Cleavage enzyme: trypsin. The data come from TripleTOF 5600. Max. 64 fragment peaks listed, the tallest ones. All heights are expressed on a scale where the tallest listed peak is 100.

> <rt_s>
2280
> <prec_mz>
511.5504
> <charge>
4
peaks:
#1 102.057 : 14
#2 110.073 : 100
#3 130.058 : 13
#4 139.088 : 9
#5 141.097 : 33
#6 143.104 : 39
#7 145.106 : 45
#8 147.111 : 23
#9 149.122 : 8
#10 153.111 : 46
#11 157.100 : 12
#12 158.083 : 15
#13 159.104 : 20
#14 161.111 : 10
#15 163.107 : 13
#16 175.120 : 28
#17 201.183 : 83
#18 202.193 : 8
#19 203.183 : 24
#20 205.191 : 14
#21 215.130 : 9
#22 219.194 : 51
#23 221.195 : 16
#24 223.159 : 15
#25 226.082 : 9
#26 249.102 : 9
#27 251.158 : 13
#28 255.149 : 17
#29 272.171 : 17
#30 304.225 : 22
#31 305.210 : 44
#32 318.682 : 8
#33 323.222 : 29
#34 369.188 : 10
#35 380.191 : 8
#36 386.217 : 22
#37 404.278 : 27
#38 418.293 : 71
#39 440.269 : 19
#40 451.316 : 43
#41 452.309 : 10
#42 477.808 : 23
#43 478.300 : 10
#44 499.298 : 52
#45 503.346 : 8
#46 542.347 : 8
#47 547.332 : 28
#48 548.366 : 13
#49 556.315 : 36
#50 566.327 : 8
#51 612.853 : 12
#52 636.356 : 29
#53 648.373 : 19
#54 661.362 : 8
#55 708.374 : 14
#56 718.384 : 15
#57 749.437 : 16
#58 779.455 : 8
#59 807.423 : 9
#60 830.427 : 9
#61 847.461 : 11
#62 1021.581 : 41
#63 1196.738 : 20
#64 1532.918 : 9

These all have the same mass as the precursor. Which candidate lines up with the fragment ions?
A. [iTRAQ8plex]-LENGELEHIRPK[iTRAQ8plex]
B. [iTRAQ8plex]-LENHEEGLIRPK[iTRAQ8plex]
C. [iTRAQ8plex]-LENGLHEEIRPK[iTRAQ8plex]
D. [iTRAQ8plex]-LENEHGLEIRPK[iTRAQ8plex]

A = [iTRAQ8plex]-LENGELEHIRPK[iTRAQ8plex]. The matched b and y ions number 6 for A, 4 for B, 4 for C and 4 for D.

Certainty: secure
Fragment matches:
451.316: y1
548.366: y2
477.808: y5(2+)
1196.738: y7
418.293: b1
547.332: b2
830.427: b5-NH3
661.362: b9-H2O(2+)
380.191: int. LEH
110.073: imm(H)
305.210: intact tag